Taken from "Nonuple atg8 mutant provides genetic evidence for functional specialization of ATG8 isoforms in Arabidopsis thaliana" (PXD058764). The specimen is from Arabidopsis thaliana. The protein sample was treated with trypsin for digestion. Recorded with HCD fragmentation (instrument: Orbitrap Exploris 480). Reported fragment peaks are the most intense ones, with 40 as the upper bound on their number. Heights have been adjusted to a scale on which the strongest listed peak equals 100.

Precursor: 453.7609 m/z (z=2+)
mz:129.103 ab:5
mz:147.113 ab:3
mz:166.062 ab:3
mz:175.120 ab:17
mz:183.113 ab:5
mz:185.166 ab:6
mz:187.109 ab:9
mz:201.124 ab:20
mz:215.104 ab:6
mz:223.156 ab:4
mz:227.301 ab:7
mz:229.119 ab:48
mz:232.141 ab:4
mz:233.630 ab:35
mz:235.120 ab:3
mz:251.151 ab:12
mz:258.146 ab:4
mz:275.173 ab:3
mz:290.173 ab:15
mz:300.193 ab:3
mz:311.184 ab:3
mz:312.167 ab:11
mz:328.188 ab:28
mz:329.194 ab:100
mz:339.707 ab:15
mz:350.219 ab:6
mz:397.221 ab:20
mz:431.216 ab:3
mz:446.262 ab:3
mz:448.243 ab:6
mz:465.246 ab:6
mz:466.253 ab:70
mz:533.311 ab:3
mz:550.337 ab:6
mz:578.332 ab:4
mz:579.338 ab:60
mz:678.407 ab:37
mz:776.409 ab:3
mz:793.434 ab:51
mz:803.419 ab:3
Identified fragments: 175.120: y1 | 187.109: int(DV-CO) | 201.124: a2 | 215.104: int(DV) | 223.156: int(LH-CO) | 229.119: b2 | 232.141: y2 | 233.630: y4++ | 235.120: int(HP) | 251.151: int(LH) | 290.173: y5++ | 300.193: a3 | 311.184: y3-H2O | 312.167: y3-NH3 | 328.188: b3 | 329.194: y3 | 339.707: y6++ | 350.219: int(VLH) | 397.221: y7++ | 448.243: y4-H2O | 465.246: int(DVLH) | 466.253: y4 | 550.337: a5 | 578.332: b5 | 579.338: y5 | 678.407: y6 | 776.409: y7-NH3 | 793.434: y7
Candidates, best first:
  IDVLHPGR (confidence 99%)
Monoisotopic mass: 905.5083 Da | Precursor mass error: -1.2 ppm | Explained intensity: 93% | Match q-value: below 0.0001 | Cleavage: one end was not made by the enzyme